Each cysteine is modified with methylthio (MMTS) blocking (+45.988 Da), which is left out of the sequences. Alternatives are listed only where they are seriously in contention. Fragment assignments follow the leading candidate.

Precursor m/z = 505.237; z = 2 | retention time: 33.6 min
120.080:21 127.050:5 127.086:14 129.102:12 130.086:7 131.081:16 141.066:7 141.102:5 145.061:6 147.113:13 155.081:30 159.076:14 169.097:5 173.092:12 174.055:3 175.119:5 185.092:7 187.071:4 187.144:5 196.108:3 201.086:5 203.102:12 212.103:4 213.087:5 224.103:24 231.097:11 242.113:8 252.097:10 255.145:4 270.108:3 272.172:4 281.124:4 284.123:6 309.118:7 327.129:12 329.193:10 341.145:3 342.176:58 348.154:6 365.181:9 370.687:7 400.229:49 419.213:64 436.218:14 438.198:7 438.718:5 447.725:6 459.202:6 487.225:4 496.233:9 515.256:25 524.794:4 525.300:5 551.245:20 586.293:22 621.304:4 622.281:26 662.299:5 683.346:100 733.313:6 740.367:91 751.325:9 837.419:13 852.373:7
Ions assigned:
175.119 y(1)
272.172 y(2)
329.193 y(3)
400.229 y(4)
515.256 y(5)
586.293 y(6)
683.346 y(7)
342.176 y(7)^2
740.367 y(8)
370.687 y(8)^2
837.419 y(9)
419.213 y(9)^2
447.725 y(10)^2
270.108 b(3)
327.129 b(4)
255.145 y(2)-17
438.718 y(10)-18^2
252.097 b(3)-18
309.118 b(4)-18
145.061 a(2)
242.113 a(3)
496.233 p-18^2
127.086 int(GP-28)
141.102 int(PA-28)
155.081 int(GP)
159.076 int(AD-28)
169.097 int(PA)
187.071 int(AD)
212.103 int(GPG)
284.123 int(PAD)
341.145 int(GPAD)
438.198 int(PGPAD)
Top hit: N[+0.9840]GPGPADAGPR
Reliability: 99%
PTMs: deamidation on N1
Theoretical neutral mass: 1008.4625 Da
Bonds covered: 10 of 10
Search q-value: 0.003
From protein: MI domain-containing protein (AXG93_960s1220, A0A176VG49)
Neutral mass: 1008.459 Da

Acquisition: In terms of species, the sample is from Marchantia polymorpha. Proteolysis was carried out with trypsin. MS/MS on Orbitrap Exploris 480, fragmentation by HCD.